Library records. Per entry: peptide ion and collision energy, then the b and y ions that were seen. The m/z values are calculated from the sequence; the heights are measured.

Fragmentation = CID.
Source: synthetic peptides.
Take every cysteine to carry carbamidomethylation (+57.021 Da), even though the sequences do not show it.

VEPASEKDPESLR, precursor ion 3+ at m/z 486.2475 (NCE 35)
	175.119 / 1 "y1"
	188.121 / 1 "y3 2+"
	229.118 / 11 "b2"
	288.203 / 1 "y2"
	301.169 / 3 "y5 2+"
	326.171 / 1 "b3"
	358.682 / 1 "y6 2+"
	375.235 / 1 "y3"
	397.208 / 1 "b4"
	422.730 / 1 "y7 2+"
	428.706 / 1 "b8 2+"
	477.232 / 3 "b9 2+"
	504.278 / 1 "y4"
	530.767 / 2 "y9 2+"
	541.754 / 1 "b10 2+"
	566.286 / 1 "y10 2+"
	601.330 / 1 "y5"
	613.283 / 1 "b6"
	614.812 / 100 "y11 2+"
	679.333 / 1 "y12 2+"
	716.357 / 1 "y6"
	741.378 / 1 "b7"
	844.452 / 1 "y7"
	856.405 / 1 "b8"
	973.495 / 1 "y8"
	1060.527 / 1 "y9"
	1082.500 / 1 "b10"

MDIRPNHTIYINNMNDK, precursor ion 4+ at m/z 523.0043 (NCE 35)
	247.075 / 3 "b2"
	254.115 / 3 "y4 2+"
	258.634 / 1 "b4 2+"
	262.140 / 2 "y2"
	311.137 / 6 "y5 2+"
	322.492 / 1 "b8 3+"
	360.159 / 10 "b3"
	360.187 / 10 "b9 3+"
	364.181 / 1 "b6 2+"
	368.158 / 8 "y6 2+"
	376.183 / 39 "y3"
	414.541 / 7 "b10 3+"
	424.700 / 3 "y7 2+"
	432.711 / 1 "b7 2+"
	452.236 / 9 "b11 3+"
	483.235 / 5 "b8 2+"
	490.250 / 50 "b12 3+"
	506.232 / 10 "y8 2+"
	507.223 / 25 "y4"
	516.260 / 5 "b4"
	528.265 / 5 "b13 3+"
	539.777 / 17 "b9 2+"
	562.774 / 5 "y9 2+"
	609.959 / 7 "b15 3+"
	613.298 / 2 "y10 2+"
	613.313 / 2 "b5"
	621.266 / 100 "y5"
	621.308 / 100 "b10 2+"
	648.301 / 18 "b16 3+"
	653.323 / 8 "y16 3+"
	677.850 / 42 "b11 2+"
	727.356 / 1 "b6"
	735.309 / 44 "y6"
	787.375 / 1 "y13 2+"
	791.893 / 59 "b13 2+"
	848.393 / 1 "y7"
	864.414 / 1 "b7"
	865.426 / 1 "y14 2+"
	965.462 / 1 "b8"
	979.481 / 1 "y16 2+"
	1011.456 / 1 "y8"
	1078.546 / 1 "b9"

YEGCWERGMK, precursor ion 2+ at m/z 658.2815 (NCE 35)
	278.153 / 1 "y2"
	293.113 / 10 "b2"
	335.175 / 3 "y3"
	350.135 / 3 "b3"
	403.703 / 2 "y6 2+"
	483.718 / 2 "y7 2+"
	491.198 / 21 "b7 2+"
	491.276 / 21 "y4"
	510.165 / 2 "b4"
	512.229 / 100 "y8 2+"
	519.709 / 1 "b8 2+"
	576.750 / 14 "y9 2+"
	585.229 / 3 "b9 2+"
	620.318 / 9 "y5"
	696.245 / 1 "b5"
	806.398 / 20 "y6"
	825.287 / 4 "b6"
	966.428 / 5 "y7"
	981.388 / 5 "b7"
	1023.450 / 33 "y8"
	1038.410 / 4 "b8"
	1152.492 / 3 "y9"
	1169.450 / 23 "b9"

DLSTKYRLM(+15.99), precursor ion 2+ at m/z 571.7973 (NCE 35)
	166.053 / 1 "y1"
	229.118 / 13 "b2"
	273.150 / 1 "b5 2+"
	279.137 / 4 "y2"
	316.150 / 3 "b3"
	363.702 / 9 "y5 2+"
	414.226 / 17 "y6 2+"
	417.198 / 4 "b4"
	432.732 / 8 "b7 2+"
	435.238 / 16 "y3"
	457.742 / 91 "y7 2+"
	489.274 / 8 "b8 2+"
	514.284 / 100 "y8 2+"
	545.293 / 6 "b5"
	598.302 / 82 "y4"
	708.356 / 8 "b6"
	726.397 / 32 "y5"
	827.444 / 22 "y6"
	864.457 / 6 "b7"
	914.476 / 25 "y7"
	977.541 / 5 "b8"
	1027.560 / 1 "y8"

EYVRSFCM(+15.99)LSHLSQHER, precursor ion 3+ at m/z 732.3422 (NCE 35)
	221.114 / 1 "y3 2+"
	285.143 / 3 "y4 2+"
	293.113 / 4 "b2"
	304.162 / 7 "y2"
	318.161 / 4 "b5 2+"
	385.201 / 15 "y6 2+"
	391.695 / 6 "b6 2+"
	392.182 / 5 "b3"
	441.220 / 20 "y3"
	453.731 / 21 "y7 2+"
	497.247 / 26 "y8 2+"
	545.228 / 19 "b8 2+"
	548.283 / 16 "b4"
	553.789 / 24 "y9 2+"
	569.279 / 30 "y4"
	627.306 / 37 "y10 2+"
	635.315 / 20 "b5"
	645.286 / 32 "b10 2+"
	656.311 / 100 "y5"
	707.322 / 33 "y11 2+"
	713.816 / 85 "b11 2+"
	769.395 / 57 "y6"
	770.358 / 38 "b12 2+"
	780.856 / 8 "y12 2+"
	782.383 / 14 "b6"
	813.874 / 21 "b13 2+"
	824.372 / 12 "y13 2+"
	902.422 / 13 "y14 2+"
	906.454 / 31 "y7"
	942.414 / 25 "b7"
	946.433 / 20 "b15 2+"
	951.957 / 16 "y15 2+"
	993.486 / 29 "y8"
	1010.954 / 27 "b16 2+"
	1033.488 / 10 "y16 2+"
	1089.449 / 14 "b8"
	1106.570 / 10 "y9"
	1202.533 / 14 "b9"
	1253.606 / 11 "y10"
	1289.565 / 23 "b10"
	1426.624 / 1 "b11"
	1539.708 / 1 "b12"

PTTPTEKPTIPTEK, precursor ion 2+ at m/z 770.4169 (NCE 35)
	276.155 / 4 "y2"
	300.155 / 5 "b3"
	377.203 / 4 "y3"
	378.200 / 1 "b7 2+"
	393.224 / 2 "y7 2+"
	397.208 / 2 "b4"
	457.271 / 10 "y8 2+"
	474.256 / 100 "y4"
	477.251 / 1 "b9 2+"
	498.256 / 2 "b5"
	533.793 / 1 "b10 2+"
	572.316 / 4 "y10 2+"
	582.319 / 1 "b11 2+"
	587.340 / 5 "y5"
	620.843 / 72 "y11 2+"
	627.298 / 15 "b6"
	632.843 / 1 "b12 2+"
	671.367 / 67 "y12 2+"
	688.388 / 8 "y6"
	697.364 / 7 "b13 2+"
	721.891 / 11 "y13 2+"
	755.393 / 22 "b7"
	785.440 / 58 "y7"
	852.446 / 1 "b8"
	913.535 / 34 "y8"
	953.494 / 4 "b9"
	1042.578 / 9 "y9"
	1066.578 / 96 "b10"
	1143.626 / 7 "y10"
	1163.631 / 2 "b11"
	1240.678 / 58 "y11"
	1264.678 / 4 "b12"
	1341.726 / 5 "y12"
	1393.721 / 6 "b13"
	1442.774 / 1 "y13"

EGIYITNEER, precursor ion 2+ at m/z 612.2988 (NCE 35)
	175.119 / 1 "y1"
	187.071 / 2 "b2"
	300.155 / 6 "b3"
	304.162 / 5 "y2"
	324.651 / 1 "y5 2+"
	381.193 / 1 "y6 2+"
	433.204 / 5 "y3"
	463.219 / 14 "b4"
	519.267 / 5 "y8 2+"
	547.247 / 19 "y4"
	576.303 / 13 "b5"
	648.295 / 100 "y5"
	677.350 / 2 "b6"
	761.379 / 34 "y6"
	791.393 / 1 "b7"
	920.436 / 2 "b8"
	924.442 / 39 "y7"
	1037.526 / 1 "y8"
	1049.479 / 1 "b9"
	1094.548 / 1 "y9"

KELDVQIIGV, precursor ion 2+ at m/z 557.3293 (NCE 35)
	175.108 / 18 "y2"
	258.145 / 1 "b2"
	288.192 / 27 "y3"
	293.166 / 1 "b5 2+"
	357.195 / 3 "b6 2+"
	371.229 / 9 "b3"
	401.276 / 13 "y4"
	413.737 / 44 "b7 2+"
	470.279 / 87 "b8 2+"
	486.256 / 7 "b4"
	498.790 / 59 "b9 2+"
	529.334 / 58 "y5"
	585.324 / 69 "b5"
	628.403 / 4 "y6"
	713.383 / 30 "b6"
	743.430 / 4 "y7"
	826.467 / 100 "b7"
	856.514 / 2 "y8"
	939.551 / 93 "b8"
	985.556 / 1 "y9"
	996.572 / 15 "b9"

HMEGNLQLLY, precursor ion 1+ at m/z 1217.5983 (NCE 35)
	398.149 / 1 "b3"
	455.171 / 1 "b4"
	536.308 / 1 "y4"
	569.214 / 4 "b5"
	649.392 / 1 "y5"
	682.298 / 13 "b6"
	763.435 / 1 "y6"
	810.356 / 19 "b7"
	820.456 / 1 "y7"
	923.440 / 40 "b8"
	949.499 / 2 "y8"
	1036.524 / 100 "b9"
	1080.539 / 3 "y9"

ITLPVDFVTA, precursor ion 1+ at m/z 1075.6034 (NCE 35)
	328.223 / 1 "b3"
	425.276 / 5 "b4"
	437.239 / 1 "y4"
	524.344 / 7 "b5"
	552.266 / 1 "y5"
	639.371 / 15 "b6"
	748.388 / 100 "y7"
	786.440 / 18 "b7"
	861.472 / 36 "y8"
	885.508 / 56 "b8"
	962.519 / 2 "y9"
	986.556 / 23 "b9"